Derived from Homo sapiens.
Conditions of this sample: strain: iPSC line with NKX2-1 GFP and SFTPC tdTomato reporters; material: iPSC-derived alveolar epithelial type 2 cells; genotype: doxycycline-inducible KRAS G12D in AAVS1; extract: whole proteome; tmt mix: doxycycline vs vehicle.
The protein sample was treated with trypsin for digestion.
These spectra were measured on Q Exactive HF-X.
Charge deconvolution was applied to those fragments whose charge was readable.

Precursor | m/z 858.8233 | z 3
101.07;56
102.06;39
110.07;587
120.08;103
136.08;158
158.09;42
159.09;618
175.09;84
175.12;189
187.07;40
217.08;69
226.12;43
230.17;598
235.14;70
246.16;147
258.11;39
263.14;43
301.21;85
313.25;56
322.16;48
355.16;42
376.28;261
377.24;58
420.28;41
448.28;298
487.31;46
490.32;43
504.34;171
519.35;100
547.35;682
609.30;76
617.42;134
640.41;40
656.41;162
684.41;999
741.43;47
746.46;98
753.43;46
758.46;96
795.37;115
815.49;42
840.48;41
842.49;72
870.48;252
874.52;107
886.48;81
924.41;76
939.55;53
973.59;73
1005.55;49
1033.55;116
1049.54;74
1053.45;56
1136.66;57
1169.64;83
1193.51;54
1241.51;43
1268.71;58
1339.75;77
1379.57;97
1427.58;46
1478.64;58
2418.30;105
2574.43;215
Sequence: SELAK[TMT6plex]GPQEVAVYVQELQK[TMT6plex] - 0.99
Elemental formula: C110[13C]8H194N26[15N]2O35; Error: +0.4 ppm; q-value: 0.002; Species: Homo sapiens; Measured neutral mass: 2573.448 Da
Fragment ions:
Imm-Q: 101.07
Imm-E: 102.06
Imm-Y: 136.08
b(2): 217.08
cleaved tag: 230.17
y(1): 376.28
y(2)-NH3: 487.31
y(2): 504.34
y(3): 617.42
y(4): 746.46
b(5): 758.46
b(6): 815.49
y(5): 874.52
y(6): 973.59
y(7): 1136.66
b(9): 1169.64
b(10): 1268.71
b(11): 1339.75